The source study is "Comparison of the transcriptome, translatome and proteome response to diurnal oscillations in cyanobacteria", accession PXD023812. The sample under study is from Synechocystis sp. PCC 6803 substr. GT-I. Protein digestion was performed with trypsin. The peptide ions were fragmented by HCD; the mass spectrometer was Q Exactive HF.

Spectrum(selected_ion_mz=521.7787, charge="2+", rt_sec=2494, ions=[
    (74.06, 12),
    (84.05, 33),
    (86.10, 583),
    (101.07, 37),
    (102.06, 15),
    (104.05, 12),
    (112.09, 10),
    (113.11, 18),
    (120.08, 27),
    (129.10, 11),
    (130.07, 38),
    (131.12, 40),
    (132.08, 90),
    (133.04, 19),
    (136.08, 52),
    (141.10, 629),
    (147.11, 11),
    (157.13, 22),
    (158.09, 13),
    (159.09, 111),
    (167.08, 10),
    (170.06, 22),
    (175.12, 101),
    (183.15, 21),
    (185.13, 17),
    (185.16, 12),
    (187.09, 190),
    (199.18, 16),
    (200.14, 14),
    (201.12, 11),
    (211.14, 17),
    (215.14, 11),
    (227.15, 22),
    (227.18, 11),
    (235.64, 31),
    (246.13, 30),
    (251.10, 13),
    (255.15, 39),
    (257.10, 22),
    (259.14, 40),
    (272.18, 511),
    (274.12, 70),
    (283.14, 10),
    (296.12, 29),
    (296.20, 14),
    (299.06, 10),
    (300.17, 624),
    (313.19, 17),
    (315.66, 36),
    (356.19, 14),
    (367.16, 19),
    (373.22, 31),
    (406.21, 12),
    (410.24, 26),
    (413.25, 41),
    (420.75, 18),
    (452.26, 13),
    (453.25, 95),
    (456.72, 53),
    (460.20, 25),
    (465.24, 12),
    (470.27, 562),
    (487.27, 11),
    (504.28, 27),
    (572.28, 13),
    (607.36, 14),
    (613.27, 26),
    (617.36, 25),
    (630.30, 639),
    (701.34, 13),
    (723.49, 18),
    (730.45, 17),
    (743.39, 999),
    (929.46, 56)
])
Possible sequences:
1. LWIC(+57.02)PPTR (confidence 99%)
Theoretical neutral mass: 1041.5430 Da; Intensity explained: 73%; Bonds covered: 6 of 7; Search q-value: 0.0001; Taxon: Synechocystis sp.; Residues the ladder does not order: P6-T7
Explained peaks: 175.12 = y1; 373.22 = y3; 470.27 = y4; 235.64 = y4^2+; 630.30 = y5; 315.66 = y5^2+; 743.39 = y6; 929.46 = y7; 465.24 = y7^2+; 300.17 = b2; 413.25 = b3; 158.09 = y1-17; 259.14 = y2-17; 356.19 = y3-17; 452.26 = y4-18; 453.25 = y4-17; 613.27 = y5-17; 456.72 = y7-17^2+; 272.18 = a2; 246.13 = IC(+57.02)-28 internal; 274.12 = IC(+57.02) internal; 460.20 = WIC(+57.02) internal; 74.06 = immonium T; 86.10 = immonium L/I; 112.09 = immonium R-17; 133.04 = immonium C(cam); 159.09 = immonium W